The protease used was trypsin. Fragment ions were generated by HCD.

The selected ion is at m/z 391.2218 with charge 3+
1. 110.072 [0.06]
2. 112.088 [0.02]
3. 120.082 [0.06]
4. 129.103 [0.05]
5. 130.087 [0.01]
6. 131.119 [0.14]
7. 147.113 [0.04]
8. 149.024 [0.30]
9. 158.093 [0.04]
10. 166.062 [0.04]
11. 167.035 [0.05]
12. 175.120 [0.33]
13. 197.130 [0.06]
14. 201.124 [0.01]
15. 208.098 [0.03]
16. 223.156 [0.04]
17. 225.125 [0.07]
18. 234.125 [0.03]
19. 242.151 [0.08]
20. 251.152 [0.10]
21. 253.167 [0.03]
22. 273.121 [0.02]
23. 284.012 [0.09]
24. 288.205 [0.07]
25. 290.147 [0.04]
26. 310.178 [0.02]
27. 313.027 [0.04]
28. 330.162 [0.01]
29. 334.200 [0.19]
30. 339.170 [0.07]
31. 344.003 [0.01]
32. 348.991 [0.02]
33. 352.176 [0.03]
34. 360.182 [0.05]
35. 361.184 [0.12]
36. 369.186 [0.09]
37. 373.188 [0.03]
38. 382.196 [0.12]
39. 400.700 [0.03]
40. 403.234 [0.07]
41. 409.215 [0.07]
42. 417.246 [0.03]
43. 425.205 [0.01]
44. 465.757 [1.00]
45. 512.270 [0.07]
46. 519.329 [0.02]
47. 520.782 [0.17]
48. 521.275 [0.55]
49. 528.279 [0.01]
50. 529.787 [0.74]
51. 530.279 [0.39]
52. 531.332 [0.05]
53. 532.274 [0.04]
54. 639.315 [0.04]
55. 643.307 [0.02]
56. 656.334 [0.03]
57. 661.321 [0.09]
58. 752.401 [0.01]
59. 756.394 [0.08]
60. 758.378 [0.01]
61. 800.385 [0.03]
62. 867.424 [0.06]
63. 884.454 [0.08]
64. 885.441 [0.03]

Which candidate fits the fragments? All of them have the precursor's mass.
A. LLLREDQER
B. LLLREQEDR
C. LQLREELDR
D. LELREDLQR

The answer is C.

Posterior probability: 99%
Peak annotations:
175.120: y1 +R
290.147: y2 +D
403.234: y3 +L
532.274: y4 +E
661.321: y5 +E
409.215: y6^2 +R
465.757: y7^2 +L
529.787: y8^2 +Q
242.151: b2 +LQ
158.093: y1-17
273.121: y2-17
643.307: y5-18
400.700: y6-17^2
520.782: y8-18^2
521.275: y8-17^2
225.125: b2-17
752.401: b6-17
528.279: internal LREE
112.088: imm R-17